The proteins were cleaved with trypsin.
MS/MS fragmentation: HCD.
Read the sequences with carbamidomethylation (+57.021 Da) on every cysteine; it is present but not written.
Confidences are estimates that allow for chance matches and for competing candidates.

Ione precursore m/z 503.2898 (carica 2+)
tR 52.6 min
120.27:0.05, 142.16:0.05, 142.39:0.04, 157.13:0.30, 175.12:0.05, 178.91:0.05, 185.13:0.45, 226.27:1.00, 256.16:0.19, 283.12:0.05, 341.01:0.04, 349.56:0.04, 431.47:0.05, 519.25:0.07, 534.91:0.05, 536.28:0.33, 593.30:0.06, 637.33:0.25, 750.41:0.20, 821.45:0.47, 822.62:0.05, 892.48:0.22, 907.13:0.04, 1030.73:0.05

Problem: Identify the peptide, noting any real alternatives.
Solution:
  LAALTPTYR | confident, 99%

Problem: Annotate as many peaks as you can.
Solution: 175.12 y1, 536.28 y4, 637.33 y5, 750.41 y6, 821.45 y7, 892.48 y8, 185.13 b2, 256.16 b3, 519.25 y4-NH3, 157.13 a2

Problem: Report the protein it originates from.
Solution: Pescadillo homolog (CHLREDRAFT_206018, A8JBB2, Chlamydomonas reinhardtii), residues 102 to 110 (not unique: other genes encoding it, 1).

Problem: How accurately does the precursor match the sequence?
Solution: The calculated m/z comes out at 503.2900, for an error of -0.4 ppm.

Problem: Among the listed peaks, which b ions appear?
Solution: b2 and b3.